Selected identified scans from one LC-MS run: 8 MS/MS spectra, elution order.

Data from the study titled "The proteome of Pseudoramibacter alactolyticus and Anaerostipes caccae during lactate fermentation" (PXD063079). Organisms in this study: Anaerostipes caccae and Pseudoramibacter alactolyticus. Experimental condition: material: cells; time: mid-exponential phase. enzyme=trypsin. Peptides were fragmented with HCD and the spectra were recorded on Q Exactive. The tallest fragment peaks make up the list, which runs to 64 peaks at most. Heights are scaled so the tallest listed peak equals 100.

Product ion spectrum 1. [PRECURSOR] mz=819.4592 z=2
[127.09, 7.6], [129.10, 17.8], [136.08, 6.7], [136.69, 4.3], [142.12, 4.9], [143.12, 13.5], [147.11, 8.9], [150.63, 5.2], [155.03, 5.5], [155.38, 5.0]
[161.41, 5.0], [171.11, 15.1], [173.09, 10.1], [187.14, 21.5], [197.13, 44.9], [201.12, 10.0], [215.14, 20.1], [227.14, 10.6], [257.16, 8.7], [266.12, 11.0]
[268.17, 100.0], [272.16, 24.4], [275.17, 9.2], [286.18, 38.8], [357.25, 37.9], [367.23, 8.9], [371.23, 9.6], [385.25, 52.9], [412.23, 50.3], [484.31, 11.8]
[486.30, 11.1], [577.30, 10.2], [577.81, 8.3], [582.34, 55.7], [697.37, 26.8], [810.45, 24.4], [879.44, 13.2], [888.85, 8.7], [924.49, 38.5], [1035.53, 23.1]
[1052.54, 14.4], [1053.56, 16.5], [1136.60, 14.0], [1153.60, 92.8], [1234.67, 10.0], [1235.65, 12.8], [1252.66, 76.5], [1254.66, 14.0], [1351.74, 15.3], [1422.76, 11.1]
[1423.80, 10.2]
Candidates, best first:
* LTAVVTQNIDGLHQK with an M+1 precursor [99%]
Explained intensity: 85%; Precursor neutral mass: 1636.904 Da (M+1 peak)
Explained peaks:
ion	m/z
y1-18	129.10
int. AV-28	143.12
y1	147.11
int. AV	171.11
int. TA	173.09
a2	187.14
b2-18	197.13
int. VT	201.12
b2	215.14
y2-18	257.16
int. HQ	266.12
b3-18	268.17
int. TAV	272.16
y2	275.17
b3	286.18
a4	357.25
b4-18	367.23
int. TAVV	371.23
b4	385.25
y3	412.23
b5	484.31
y10(2+)	577.30
y5	582.34
y6	697.37
y7	810.45
y8	924.49
y9-17	1035.53
y9	1052.54
y10	1153.60
y11-17	1235.65
y11	1252.66
y12	1351.74
y13	1422.76

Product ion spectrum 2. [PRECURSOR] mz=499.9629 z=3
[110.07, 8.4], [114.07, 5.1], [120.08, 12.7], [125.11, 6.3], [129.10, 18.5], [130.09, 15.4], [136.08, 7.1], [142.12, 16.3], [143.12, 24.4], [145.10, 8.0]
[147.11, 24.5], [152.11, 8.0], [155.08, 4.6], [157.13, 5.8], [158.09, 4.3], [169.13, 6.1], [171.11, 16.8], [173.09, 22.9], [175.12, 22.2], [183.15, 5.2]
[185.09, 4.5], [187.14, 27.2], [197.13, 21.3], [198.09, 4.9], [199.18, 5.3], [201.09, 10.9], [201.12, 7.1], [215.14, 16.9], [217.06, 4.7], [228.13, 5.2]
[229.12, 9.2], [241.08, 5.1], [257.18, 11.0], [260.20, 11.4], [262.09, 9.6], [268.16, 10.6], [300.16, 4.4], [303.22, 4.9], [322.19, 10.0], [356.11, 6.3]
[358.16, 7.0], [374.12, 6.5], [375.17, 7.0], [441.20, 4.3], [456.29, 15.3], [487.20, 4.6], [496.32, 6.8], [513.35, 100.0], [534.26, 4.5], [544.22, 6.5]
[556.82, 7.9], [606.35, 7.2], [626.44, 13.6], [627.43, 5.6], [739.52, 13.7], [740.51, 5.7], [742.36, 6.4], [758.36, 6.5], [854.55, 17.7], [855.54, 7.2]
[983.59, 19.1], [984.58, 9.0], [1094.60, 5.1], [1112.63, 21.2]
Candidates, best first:
* LTAVEEDLIPIKR with an M+1 precursor [99%]
Explained intensity: 61%; Precursor neutral mass: 1496.867 Da (M+1 peak)
Explained peaks:
ion	m/z
int. AV-28	143.12
int. TA-28	145.10
int. TA-18	155.08
y1-17	158.09
int. AV	171.11
int. TA	173.09
y1	175.12
a2	187.14
b2-18	197.13
int. VE-28	201.12
b2	215.14
int. VE	229.12
y4(2+)	257.18
b3-18	268.16
int. AVE	300.16
y2	303.22
int. EED-18	356.11
int. VEE	358.16
int. EED	374.12
int. EEDL	487.20
y4-17	496.32
y4	513.35
y9(2+)	556.82
y10(2+)	606.35
y5	626.44
y6	739.52
b7	758.36
y7	854.55
y8	983.59
y9	1112.63

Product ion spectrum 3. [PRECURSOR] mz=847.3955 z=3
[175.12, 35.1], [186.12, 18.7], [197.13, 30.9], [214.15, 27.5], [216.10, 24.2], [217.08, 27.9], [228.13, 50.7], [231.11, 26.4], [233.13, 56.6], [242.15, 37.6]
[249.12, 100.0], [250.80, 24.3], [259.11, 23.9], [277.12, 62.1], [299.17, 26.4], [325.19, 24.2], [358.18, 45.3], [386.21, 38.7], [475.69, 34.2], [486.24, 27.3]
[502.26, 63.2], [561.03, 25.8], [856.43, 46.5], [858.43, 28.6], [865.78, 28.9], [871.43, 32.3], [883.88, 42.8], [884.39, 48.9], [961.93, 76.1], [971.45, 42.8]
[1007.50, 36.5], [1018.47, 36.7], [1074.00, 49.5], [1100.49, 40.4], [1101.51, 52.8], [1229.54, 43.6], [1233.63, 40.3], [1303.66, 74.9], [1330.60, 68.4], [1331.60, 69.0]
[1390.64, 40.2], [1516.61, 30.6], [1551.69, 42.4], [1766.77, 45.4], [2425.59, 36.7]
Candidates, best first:
* EFVQLGVTDGYTEEDYENFKR with an M+1 precursor [99%]
Explained intensity: 55%; Precursor neutral mass: 2539.165 Da (M+1 peak)
Explained peaks:
ion	m/z
y1	175.12
int. QL-28	214.15
int. TD	217.08
int. VQ	228.13
int. QL	242.15
a2	249.12
b2-18	259.11
b2	277.12
int. QLG	299.17
b3-18	358.18
y6	856.43
y14(2+)	883.88
y16(2+)	961.93
y7	971.45
y17(2+)	1018.47
y18-17(2+)	1074.00
y8	1100.49
y9	1229.54
y10	1330.60
y10 iso1	1331.60
b14-17	1551.69
y14	1766.77

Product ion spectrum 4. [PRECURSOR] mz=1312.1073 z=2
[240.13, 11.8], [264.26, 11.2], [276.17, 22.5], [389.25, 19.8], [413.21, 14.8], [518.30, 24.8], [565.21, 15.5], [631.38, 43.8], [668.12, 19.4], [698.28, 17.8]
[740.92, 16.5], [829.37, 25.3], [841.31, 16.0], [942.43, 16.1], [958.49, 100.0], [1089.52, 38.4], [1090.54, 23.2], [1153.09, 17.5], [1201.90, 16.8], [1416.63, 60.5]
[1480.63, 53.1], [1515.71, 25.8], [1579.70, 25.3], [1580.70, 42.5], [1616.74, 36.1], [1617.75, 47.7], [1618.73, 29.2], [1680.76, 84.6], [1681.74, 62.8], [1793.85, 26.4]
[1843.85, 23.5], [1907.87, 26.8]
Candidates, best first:
* ITEADGQNITVEM[Oxidation]DMPDDIEITR with an M+1 precursor [98%]
Explained intensity: 69%; Precursor neutral mass: 2622.200 Da (M+1 peak)
Explained peaks:
ion	m/z
y2	276.17
y3	389.25
y4	518.30
y5	631.38
b8	829.37
y8	958.49
y9	1089.52
y12-64	1416.63
y12	1480.63
y13-64	1515.71
y13	1579.70
y13 iso1	1580.70
y14-64	1616.74
y14-64 iso1	1617.75
y14	1680.76
y15	1793.85
y16	1907.87

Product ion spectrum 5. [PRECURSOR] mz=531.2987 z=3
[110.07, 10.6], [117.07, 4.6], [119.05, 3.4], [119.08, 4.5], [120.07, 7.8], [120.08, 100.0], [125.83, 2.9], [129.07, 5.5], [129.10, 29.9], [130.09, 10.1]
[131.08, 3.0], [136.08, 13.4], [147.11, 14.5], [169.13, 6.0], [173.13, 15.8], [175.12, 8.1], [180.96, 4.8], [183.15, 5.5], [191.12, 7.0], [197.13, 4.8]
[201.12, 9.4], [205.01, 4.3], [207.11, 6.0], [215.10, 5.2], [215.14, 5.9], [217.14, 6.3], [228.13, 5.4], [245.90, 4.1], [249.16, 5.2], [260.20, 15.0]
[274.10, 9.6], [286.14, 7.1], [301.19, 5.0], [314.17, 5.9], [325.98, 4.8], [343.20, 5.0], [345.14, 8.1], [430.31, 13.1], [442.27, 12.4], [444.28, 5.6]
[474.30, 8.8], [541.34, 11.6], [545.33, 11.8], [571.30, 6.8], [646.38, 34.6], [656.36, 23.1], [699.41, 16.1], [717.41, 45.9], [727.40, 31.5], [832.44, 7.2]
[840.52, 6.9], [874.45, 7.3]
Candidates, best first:
* KVDVVDAFATDGLLK with an M+1 precursor [99%]
Explained intensity: 68%; Precursor neutral mass: 1590.874 Da (M+1 peak)
Explained peaks:
ion	m/z
F immonium	120.08
y1-18	129.10
y1-17	130.09
y1	147.11
int. VD	215.10
y2	260.20
int. TDG	274.10
int. VDA	286.14
int. VDV	314.17
b3	343.20
int. ATDG	345.14
y4	430.31
b4	442.27
b5	541.34
y5	545.33
y6	646.38
b6	656.36
y7-18	699.41
y7	717.41
b7	727.40
b8	874.45

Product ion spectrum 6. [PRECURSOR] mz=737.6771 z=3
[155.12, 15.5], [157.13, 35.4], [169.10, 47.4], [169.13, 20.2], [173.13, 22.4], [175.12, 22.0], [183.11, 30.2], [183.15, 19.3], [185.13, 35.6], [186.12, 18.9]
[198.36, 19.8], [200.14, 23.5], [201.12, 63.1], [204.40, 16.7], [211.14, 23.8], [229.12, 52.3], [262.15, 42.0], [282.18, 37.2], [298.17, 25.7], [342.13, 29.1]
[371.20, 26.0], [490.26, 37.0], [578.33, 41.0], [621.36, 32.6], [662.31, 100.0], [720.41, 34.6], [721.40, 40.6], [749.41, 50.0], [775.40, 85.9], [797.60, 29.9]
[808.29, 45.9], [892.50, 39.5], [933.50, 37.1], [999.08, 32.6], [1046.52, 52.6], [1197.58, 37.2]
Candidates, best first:
* VEVTTPEDYMGDVIGDIN[Deamidated]SR [90%]
Explained intensity: 37%; Precursor neutral mass: 2210.009 Da
Explained peaks:
ion	m/z
y1	175.12
a2	201.12
b2	229.12
y2	262.15
int. PED	342.13
y4	490.26
y6	662.31
y7	775.40
y10	1046.52

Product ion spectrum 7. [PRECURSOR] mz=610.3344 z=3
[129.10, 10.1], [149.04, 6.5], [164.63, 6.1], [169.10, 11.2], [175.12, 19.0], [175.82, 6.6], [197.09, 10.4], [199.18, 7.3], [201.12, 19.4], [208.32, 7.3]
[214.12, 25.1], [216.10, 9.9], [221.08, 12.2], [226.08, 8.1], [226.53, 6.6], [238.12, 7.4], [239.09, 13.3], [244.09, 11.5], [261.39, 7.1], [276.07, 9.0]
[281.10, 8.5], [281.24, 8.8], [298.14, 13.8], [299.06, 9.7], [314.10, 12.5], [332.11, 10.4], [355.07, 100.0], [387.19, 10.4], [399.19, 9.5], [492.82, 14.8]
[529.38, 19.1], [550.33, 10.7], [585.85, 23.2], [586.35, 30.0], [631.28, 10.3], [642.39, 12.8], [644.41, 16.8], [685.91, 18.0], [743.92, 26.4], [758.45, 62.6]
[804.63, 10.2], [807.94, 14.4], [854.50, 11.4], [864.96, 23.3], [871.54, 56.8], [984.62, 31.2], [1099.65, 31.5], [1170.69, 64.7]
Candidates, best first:
* VNEDSIADILNDLLKR with an M+1 precursor [99%]
Explained intensity: 65%; Precursor neutral mass: 1827.981 Da (M+1 peak)
Explained peaks:
ion	m/z
y1	175.12
b2-17	197.09
int. SI	201.12
b2	214.12
int. NE-28	216.10
int. NE-18	226.08
int. NE	244.09
int. EDS-18	314.10
int. EDS	332.11
int. DSIA	387.19
y8(2+)	492.82
y4	529.38
y9(2+)	550.33
y10(2+)	585.85
y10(2+) iso1	586.35
y11(2+)	642.39
y5	644.41
y12(2+)	685.91
y6	758.45
y14(2+)	807.94
y7-17	854.50
y15(2+)	864.96
y7	871.54
y8	984.62
y9	1099.65
y10	1170.69

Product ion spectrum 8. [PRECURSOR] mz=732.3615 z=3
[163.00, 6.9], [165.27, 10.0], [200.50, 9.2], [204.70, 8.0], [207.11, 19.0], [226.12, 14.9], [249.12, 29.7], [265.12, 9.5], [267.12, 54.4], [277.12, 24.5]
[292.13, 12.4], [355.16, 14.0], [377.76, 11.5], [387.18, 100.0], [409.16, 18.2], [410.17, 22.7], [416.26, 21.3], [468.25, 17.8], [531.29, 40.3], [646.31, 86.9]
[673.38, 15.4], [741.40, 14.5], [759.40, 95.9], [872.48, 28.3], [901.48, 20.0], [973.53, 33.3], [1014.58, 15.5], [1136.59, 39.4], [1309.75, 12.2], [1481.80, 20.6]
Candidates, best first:
* FETAGIEYFYTLIDDAVAR with an M+1 precursor [90%]
Explained intensity: 50%; Precursor neutral mass: 2194.063 Da (M+1 peak)
Explained peaks:
ion	m/z
a2	249.12
int. YT	265.12
b2	277.12
y4	416.26
y5	531.29
y6	646.31
y7	759.40
y8	872.48
y9	973.53
y10	1136.59